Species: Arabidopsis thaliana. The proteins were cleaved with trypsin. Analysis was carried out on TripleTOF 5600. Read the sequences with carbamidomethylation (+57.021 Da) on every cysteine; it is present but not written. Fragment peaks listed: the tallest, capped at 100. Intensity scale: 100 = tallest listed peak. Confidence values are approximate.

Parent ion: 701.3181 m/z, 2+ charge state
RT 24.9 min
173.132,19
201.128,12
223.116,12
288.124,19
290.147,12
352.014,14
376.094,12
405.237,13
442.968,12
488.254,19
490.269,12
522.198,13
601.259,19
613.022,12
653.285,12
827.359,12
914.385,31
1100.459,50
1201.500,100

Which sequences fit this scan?
TVTGESSSYAEDR
Estimated confidence: 0.99

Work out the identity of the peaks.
{"290.147": "y2 +DR", "653.285": "y5 +YAE", "827.359": "y7 +SS", "914.385": "y8 +S", "1100.459": "y10 +GE", "1201.500": "y11 +T", "601.259": "y11^2+", "173.132": "a2"}

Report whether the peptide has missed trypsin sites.
Missed cleavages: none.